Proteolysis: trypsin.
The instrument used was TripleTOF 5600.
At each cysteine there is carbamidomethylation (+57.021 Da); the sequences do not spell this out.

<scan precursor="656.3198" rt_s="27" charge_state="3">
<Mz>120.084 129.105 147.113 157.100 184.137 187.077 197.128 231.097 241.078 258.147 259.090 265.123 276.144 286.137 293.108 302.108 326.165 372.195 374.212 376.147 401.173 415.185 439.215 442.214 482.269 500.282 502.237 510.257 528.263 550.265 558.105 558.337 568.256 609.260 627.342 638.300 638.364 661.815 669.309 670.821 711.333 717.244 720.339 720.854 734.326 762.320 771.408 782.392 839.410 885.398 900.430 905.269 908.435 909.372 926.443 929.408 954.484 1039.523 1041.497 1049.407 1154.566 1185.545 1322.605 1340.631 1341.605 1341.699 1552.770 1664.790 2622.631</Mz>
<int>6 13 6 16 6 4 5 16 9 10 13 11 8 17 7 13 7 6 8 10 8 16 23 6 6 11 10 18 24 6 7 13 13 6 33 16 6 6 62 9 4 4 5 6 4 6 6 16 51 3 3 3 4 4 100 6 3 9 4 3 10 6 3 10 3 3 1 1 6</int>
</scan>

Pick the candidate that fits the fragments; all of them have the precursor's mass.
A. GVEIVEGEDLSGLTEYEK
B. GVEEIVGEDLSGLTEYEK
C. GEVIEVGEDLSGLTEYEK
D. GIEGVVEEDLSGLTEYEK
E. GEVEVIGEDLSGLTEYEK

B
Totals of matched b and y ions: 16 for A, 20 for B, 17 for C, 11 for D and 17 for E.

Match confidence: 99%
Peak labels:
y1 +K 147.113
y3 +YE 439.215
y4 +E 568.256
y5 +T 669.309
y6 +L 782.392
y7 +G 839.410
y8 +S 926.443
y9 +L 1039.523
y10 +D 1154.566
y12 +GE 1340.631
y12(2+) 670.821
y13(2+) +V 720.339
y14 +I 1552.770
b2 +GV 157.100
b3 +E 286.137
b4 +E 415.185
b5 +I 528.263
b6 +V 627.342
b10 1041.497
b12 +SG 1185.545
y8-H2O 908.435
y12-H2O 1322.605
y12-H2O(2+) 661.815
y13-H2O(2+) 711.333
y15-NH3 1664.790
b5-H2O 510.257
a3 258.147
TE internal 231.097
EE internal 259.090